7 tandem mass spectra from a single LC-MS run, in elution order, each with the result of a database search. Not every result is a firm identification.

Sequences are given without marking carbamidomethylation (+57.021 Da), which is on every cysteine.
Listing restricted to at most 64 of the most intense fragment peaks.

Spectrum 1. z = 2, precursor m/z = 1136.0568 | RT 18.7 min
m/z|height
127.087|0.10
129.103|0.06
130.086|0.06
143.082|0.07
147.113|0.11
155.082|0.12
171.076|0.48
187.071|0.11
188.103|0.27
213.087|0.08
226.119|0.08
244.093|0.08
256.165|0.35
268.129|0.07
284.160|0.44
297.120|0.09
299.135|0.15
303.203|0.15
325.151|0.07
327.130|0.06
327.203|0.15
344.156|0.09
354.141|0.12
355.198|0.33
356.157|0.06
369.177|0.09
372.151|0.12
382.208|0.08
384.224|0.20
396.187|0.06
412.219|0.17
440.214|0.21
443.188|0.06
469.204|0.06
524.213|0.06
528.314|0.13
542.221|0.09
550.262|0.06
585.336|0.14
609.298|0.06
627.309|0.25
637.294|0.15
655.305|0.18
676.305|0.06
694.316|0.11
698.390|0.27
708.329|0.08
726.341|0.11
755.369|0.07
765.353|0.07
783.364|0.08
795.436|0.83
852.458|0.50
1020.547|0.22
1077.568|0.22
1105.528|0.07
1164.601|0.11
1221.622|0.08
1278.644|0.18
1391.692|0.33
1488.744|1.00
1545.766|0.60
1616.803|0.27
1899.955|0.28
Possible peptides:
#1 GEGGAP[Oxidation]GIAGPP[Oxidation]GGSGPAGPP[Oxidation]GPQGVK, 0.65
Fragment annotation: 147.11 = y1; 303.20 = y3; 528.31 = y5; 585.34 = y6; 698.39 = y7; 795.44 = y8; 852.46 = y9; 1020.55 = y11; 1077.57 = y12; 1164.60 = y13; 1221.62 = y14; 1278.64 = y15; 1391.69 = y16; 1488.74 = y17; 1545.77 = y18; 1616.80 = y19; 1899.96 = y22; 187.07 = b2; 244.09 = b3; 372.15 = b5; 542.22 = b7; 655.31 = b8; 726.34 = b9; 783.36 = b10; 129.10 = y1-H2O; 130.09 = y1-NH3; 354.14 = b5-H2O; 524.21 = b7-H2O; 637.29 = b8-H2O; 708.33 = b9-H2O; 765.35 = b10-H2O; 344.16 = a5; 627.31 = a8; 755.37 = a10; 127.09 = GP-CO internal; 143.08 = P[Oxidation]G-CO internal; 155.08 = GP internal; 171.08 = P[Oxidation]G internal; 226.12 = PQ internal; 268.13 = GPP[Oxidation] internal; 284.16 = P[Oxidation]GI internal; 299.14 = GGAP[Oxidation] internal; 325.15 = GPP[Oxidation]G internal; 355.20 = AP[Oxidation]GI internal; 382.21 = PQGV internal; 396.19 = P[Oxidation]GPQ internal; 412.22 = P[Oxidation]GIAG internal; 469.20 = PP[Oxidation]GGSG internal; 550.26 = PP[Oxidation]GPQG internal

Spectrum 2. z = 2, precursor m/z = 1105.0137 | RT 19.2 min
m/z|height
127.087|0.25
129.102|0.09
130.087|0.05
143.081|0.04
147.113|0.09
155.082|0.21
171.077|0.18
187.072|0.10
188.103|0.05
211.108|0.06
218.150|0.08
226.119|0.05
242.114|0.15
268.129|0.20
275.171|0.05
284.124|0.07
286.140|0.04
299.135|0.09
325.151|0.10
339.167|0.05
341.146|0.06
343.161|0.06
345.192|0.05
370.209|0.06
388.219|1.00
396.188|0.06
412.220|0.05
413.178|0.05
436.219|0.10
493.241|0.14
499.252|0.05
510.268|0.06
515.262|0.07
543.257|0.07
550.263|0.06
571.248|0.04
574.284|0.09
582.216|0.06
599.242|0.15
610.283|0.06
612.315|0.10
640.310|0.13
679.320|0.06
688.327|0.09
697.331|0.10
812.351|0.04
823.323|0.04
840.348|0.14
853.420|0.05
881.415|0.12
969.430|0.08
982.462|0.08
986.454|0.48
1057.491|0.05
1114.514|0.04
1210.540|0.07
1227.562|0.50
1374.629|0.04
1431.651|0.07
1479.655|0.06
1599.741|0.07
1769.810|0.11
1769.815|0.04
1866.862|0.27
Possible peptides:
#1 GEVGPP[Oxidation]GPAGFP[Oxidation]GAP[Oxidation]GQNGEP[Oxidation]GAK, 0.70
Fragment annotation: 147.11 = y1; 218.15 = y2; 275.17 = y3; 388.22 = y4; 574.28 = y6; 688.33 = y7; 986.45 = y10; 1057.49 = y11; 1114.51 = y12; 1227.56 = y13; 1374.63 = y14; 1431.65 = y15; 1599.74 = y17; 1769.81 = y19; 1866.86 = y20; 187.07 = b2; 286.14 = b3; 343.16 = b4; 610.28 = b7; 982.46 = b11; 129.10 = y1-H2O; 130.09 = y1-NH3; 370.21 = y4-H2O; 499.25 = y5-H2O; 969.43 = y10-NH3; 1210.54 = y13-NH3; 268.13 = b3-H2O; 325.15 = b4-H2O; 127.09 = GP-CO internal; 143.08 = P[Oxidation]G-CO internal; 155.08 = GP internal; 171.08 = P[Oxidation]G internal; 211.11 = PP[Oxidation] internal; 226.12 = GPA internal; 242.11 = P[Oxidation]GA internal; 299.14 = P[Oxidation]GQ internal; 339.17 = P[Oxidation]GPA internal; 396.19 = P[Oxidation]GPAG internal; 413.18 = P[Oxidation]GQN internal; 436.22 = PP[Oxidation]GPA internal; 493.24 = PP[Oxidation]GPAG internal; 543.26 = P[Oxidation]GPAGF internal; 599.24 = P[Oxidation]GQNGE internal

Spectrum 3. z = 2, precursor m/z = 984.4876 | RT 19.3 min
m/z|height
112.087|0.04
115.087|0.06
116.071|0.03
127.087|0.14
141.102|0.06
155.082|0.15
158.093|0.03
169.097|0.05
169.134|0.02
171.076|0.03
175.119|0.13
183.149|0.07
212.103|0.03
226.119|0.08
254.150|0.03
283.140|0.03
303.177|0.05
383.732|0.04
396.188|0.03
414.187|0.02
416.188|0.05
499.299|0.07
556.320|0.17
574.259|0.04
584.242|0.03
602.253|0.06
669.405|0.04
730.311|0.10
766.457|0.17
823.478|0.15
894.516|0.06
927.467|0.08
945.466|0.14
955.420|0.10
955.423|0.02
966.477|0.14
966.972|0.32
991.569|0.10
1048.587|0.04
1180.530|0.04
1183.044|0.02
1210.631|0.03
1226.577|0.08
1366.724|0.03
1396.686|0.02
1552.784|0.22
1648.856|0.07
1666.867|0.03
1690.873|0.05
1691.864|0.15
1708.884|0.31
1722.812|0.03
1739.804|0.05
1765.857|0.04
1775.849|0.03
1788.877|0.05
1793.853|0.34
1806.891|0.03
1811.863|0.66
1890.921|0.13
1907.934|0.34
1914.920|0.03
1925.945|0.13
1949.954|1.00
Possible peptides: not identified

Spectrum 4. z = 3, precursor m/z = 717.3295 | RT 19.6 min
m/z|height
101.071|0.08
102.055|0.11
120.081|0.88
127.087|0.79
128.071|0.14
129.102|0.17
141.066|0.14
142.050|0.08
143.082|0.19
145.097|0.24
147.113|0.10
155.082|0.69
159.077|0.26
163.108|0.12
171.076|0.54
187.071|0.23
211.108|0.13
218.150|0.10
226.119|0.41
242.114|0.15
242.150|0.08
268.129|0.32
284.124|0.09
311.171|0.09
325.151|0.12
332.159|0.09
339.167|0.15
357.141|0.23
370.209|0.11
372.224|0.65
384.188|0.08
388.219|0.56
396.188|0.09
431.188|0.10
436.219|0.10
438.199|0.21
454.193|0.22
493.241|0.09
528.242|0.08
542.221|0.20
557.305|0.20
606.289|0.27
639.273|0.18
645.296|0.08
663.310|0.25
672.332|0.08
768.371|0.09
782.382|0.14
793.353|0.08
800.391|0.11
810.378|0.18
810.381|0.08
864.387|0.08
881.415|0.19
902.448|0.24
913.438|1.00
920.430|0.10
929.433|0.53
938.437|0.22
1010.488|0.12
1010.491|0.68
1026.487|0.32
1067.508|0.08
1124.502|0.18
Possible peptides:
#1 GEP[Oxidation]GPP[Oxidation]GP[Oxidation]AGFAGPP[Oxidation]GADGQPGAK, 0.20
#2 GEP[Oxidation]GPP[Oxidation]GPAGFAGP[Oxidation]P[Oxidation]GADGQPGAK, 0.15
Fragment annotation, taking the likeliest candidate: 147.11 = y1; 218.15 = y2; 372.22 = y4; 557.31 = y6; 672.33 = y7; 800.39 = y9; 913.44 = y10; 1010.49 = y11; 1067.51 = y12; 187.07 = b2; 357.14 = b4; 454.19 = b5; 129.10 = y1-H2O; 782.38 = y9-H2O; 663.31 = y15-NH3++; 159.08 = a2; 226.12 = AGP internal; 242.11 = GP[Oxidation]A internal; 268.13 = P[Oxidation]GP internal; 284.12 = P[Oxidation]GP[Oxidation] internal; 325.15 = GPP[Oxidation]G internal; 339.17 = AGPP[Oxidation] internal; 438.20 = P[Oxidation]GPP[Oxidation]G internal; 542.22 = P[Oxidation]GADGQ internal; 101.07 = imm Q; 102.06 = imm E; 120.08 = imm F

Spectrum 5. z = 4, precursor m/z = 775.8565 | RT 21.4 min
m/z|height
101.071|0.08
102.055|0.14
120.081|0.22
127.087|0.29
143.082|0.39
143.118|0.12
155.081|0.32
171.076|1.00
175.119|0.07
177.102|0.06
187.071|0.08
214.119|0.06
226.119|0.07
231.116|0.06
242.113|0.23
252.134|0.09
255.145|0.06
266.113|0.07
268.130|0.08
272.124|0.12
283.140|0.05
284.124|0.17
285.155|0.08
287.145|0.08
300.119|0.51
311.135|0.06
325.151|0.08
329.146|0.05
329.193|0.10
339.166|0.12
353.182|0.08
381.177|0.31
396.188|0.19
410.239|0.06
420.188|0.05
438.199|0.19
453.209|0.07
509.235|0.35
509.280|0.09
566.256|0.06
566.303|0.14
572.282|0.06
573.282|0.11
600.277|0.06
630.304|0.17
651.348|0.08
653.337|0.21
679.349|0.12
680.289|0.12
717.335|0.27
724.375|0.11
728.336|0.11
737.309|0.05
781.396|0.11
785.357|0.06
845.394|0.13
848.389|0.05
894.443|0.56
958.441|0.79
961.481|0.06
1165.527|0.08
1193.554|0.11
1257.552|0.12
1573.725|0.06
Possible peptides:
#1 GLP[Oxidation]GPP[Oxidation]GAP[Oxidation]GPQGFQGPPGEP[Oxidation]GEP[Oxidation]GASGP[Oxidation]MGPR, 0.10
#2 GLP[Oxidation]GPP[Oxidation]GAPGPQGFQGPP[Oxidation]GEP[Oxidation]GEP[Oxidation]GASGP[Oxidation]MGPR, 0.10
#3 GLP[Oxidation]GPP[Oxidation]GAP[Oxidation]GPQGFQGPPGEP[Oxidation]GEP[Oxidation]GASGPM[Oxidation]GPR, 0.10
Fragment annotation, taking the likeliest candidate: 175.12 = y1; 329.19 = y3; 573.28 = y5; 287.15 = y5++; 630.30 = y6; 717.34 = y7; 845.39 = y9; 958.44 = y10; 1257.55 = y13; 255.15 = y2-NH3; 143.12 = a2; 242.11 = P[Oxidation]GA internal; 252.13 = GPP internal; 266.11 = PGE-H2O internal; 268.13 = P[Oxidation]GP internal; 283.14 = GPQ internal; 284.12 = PGE internal; 300.12 = GEP[Oxidation] internal; 325.15 = GPP[Oxidation]G internal; 329.15 = P[Oxidation]GAS internal; 339.17 = PP[Oxidation]GA internal; 381.18 = P[Oxidation]GPP[Oxidation] internal; 396.19 = P[Oxidation]GPQ internal; 438.20 = P[Oxidation]GPP[Oxidation]G internal; 453.21 = P[Oxidation]GPQG internal; 509.24 = P[Oxidation]GPP[Oxidation]GA internal; 600.28 = P[Oxidation]GPQGF internal; 101.07 = imm Q; 102.06 = imm E; 120.08 = imm F

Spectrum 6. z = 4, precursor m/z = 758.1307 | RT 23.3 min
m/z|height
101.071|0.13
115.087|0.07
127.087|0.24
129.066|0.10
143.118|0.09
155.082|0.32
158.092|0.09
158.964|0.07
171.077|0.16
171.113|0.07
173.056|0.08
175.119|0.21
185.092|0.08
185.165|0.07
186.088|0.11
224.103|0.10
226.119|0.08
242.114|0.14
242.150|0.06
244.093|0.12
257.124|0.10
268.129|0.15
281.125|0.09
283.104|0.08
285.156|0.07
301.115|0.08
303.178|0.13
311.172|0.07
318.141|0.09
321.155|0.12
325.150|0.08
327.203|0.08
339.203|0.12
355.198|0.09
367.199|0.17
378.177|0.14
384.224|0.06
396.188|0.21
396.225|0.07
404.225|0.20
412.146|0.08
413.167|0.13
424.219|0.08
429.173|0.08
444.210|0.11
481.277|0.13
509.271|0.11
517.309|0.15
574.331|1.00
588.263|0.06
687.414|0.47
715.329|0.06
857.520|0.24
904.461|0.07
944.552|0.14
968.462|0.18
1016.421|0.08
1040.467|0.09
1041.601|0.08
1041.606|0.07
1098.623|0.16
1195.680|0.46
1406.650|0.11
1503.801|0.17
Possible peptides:
#1 GDAGQP[Oxidation]GEKGSP[Oxidation]GP[Oxidation]QGPP[Oxidation]GVPGPSGLIGITGAR, 0.15
#2 GDAGQP[Oxidation]GEKGSP[Oxidation]GPQGP[Oxidation]P[Oxidation]GVPGPSGLIGITGAR, 0.15
Fragment annotation, taking the likeliest candidate: 175.12 = y1; 303.18 = y3; 404.23 = y4; 517.31 = y5; 574.33 = y6; 687.41 = y7; 857.52 = y9; 944.55 = y10; 1041.61 = y11; 1098.62 = y12; 1195.68 = y13; 173.06 = b2; 244.09 = b3; 301.12 = b4; 429.17 = b5; 158.09 = y1-NH3; 283.10 = b4-H2O; 412.15 = b5-NH3; 127.09 = GP-CO internal; 129.07 = AG internal; 143.12 = GL-CO internal; 155.08 = GP internal; 171.08 = P[Oxidation]G internal; 171.11 = GL internal; 185.09 = PS internal; 186.09 = GQ internal; 242.11 = QP[Oxidation] internal; 257.12 = AGQ internal; 268.13 = GPP[Oxidation] internal; 311.17 = GVPG internal; 325.15 = GPP[Oxidation]G internal; 355.20 = PSGL internal; 367.20 = PP[Oxidation]GV internal; 396.19 = P[Oxidation]QGP internal; 424.22 = P[Oxidation]GVPG internal; 509.27 = PGPSGL internal; 101.07 = imm Q

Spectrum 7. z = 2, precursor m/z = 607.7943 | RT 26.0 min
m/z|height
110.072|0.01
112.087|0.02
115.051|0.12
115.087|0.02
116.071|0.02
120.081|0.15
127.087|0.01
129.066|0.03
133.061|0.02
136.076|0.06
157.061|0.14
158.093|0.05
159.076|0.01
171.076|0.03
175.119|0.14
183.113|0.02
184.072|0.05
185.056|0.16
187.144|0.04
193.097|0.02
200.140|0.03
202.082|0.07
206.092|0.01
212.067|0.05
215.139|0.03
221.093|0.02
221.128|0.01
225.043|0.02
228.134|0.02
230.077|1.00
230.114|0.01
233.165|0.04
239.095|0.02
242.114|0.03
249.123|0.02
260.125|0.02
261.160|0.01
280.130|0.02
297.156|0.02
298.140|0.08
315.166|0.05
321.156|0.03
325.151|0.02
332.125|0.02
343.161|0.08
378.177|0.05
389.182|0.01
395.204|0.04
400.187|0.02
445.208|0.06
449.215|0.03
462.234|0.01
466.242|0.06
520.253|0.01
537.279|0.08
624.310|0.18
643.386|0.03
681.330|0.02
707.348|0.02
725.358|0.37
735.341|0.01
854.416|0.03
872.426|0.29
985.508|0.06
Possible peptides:
#1 NN[Deamidated]LFTSAAGYR, 0.60
#2 N[Deamidated]NLFTSAAGYR, 0.35
Fragment annotation, taking the likeliest candidate: 175.12 = y1; 395.20 = y3; 466.24 = y4; 537.28 = y5; 624.31 = y6; 725.36 = y7; 872.43 = y8; 985.51 = y9; 230.08 = b2; 343.16 = b3; 158.09 = y1-NH3; 321.16 = y2-NH3; 378.18 = y3-NH3; 449.22 = y4-NH3; 520.25 = y5-NH3; 707.35 = y7-H2O; 854.42 = y8-H2O; 212.07 = b2-H2O; 325.15 = b3-H2O; 202.08 = a2; 315.17 = a3; 129.07 = AG internal; 159.08 = SA internal; 193.10 = GY-CO internal; 221.09 = GY internal; 221.13 = FT-CO internal; 230.11 = SAA internal; 233.17 = LF-CO internal; 242.11 = TSA-H2O internal; 249.12 = FT internal; 260.13 = TSA internal; 261.16 = LF internal; 112.09 = imm R-NH3; 120.08 = imm F; 136.08 = imm Y

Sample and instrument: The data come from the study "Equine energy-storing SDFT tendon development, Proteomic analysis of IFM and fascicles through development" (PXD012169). The specimen is from Equus caballus. The sample: material: superficial digital flexor tendon interfascicular matrix; time: 1-2 years. Peptides were produced with trypsin as the protease. The peptides were measured on Q Exactive.